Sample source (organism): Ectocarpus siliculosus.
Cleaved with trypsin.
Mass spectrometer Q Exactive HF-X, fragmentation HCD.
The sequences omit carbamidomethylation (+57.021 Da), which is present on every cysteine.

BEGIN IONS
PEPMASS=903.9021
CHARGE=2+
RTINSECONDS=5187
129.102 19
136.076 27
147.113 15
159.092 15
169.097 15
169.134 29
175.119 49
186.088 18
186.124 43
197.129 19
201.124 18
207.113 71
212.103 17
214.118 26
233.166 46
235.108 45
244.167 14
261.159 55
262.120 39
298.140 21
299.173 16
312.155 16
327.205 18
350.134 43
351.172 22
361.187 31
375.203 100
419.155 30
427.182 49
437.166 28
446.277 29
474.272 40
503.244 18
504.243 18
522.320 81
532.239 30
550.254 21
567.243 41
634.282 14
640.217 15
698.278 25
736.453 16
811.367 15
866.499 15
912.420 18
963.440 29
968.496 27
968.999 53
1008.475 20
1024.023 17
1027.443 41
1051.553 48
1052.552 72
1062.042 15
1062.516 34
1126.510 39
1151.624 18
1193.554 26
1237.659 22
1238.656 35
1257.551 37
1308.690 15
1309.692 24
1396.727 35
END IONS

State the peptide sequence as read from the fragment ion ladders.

From precursor m/z 903.9021 and charge 2+, the neutral mass comes to 1805.790 Da.

The y-ion series, read from the C-terminus, with a start of 19.018 (water plus a proton):
y1 147.113: +128.095 = K
y3 351.172: +204.059 = a gap that may be G + M(+15.99) (this step gives no order)
y5 567.243: +216.071 = a gap that may be D + T, or E + S (this step gives no order)
y6 698.278: +131.035 = M
y7 811.367: +113.089 = L/I
y8 912.420: +101.053 = T
y9 1027.443: +115.023 = D
y10 1126.510: +99.067 = V
y11 1257.551: +131.041 = M
Interval from the last y ion to the full peptide (MH+): 549.25 = a stretch that the mass alone does not identify

Reading the b ions from the N-terminus, with a proton (1.007) as the start:
b2 235.108: +234.101 = a gap that may be A + Y, or F + S, or H + P (this step gives no order)
b3 350.134: +115.026 = D
b4 437.166: +87.032 = S
b5 550.254: +113.088 = L/I

Together the steps give {234.101}DSLMVDTLM{216.071}{204.059}K, with each open stretch written as its mass. I and L are not distinguished.

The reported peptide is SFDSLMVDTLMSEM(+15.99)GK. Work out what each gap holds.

234.101 = SF (calculated 234.100)
216.071 = SE (calculated 216.075)
204.059 = M(+15.99)G (calculated 204.057)
Total: 1805.789 Da calculated, 1805.790 Da from the precursor.

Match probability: 99%
Marked peaks:
- 207.11: a2
- 235.11: b2
- 186.12: y2-H2O
- 350.13: b3
- 1027.44: y9
- 567.24: y5
- 1126.51: y10
- 1257.55: y11
- 1062.52: y10-CH4SO
- 419.16: b4-H2O
- 532.24: b5-H2O
- 963.44: y9-CH4SO
- 437.17: b4
- 1193.55: y11-CH4SO
- 698.28: y6
- 351.17: y3
- 550.25: b5
- 129.10: y1-H2O
- 912.42: y8
- 503.24: y5-CH4SO
- 147.11: y1
- 811.37: y7
- 634.28: y6-CH4SO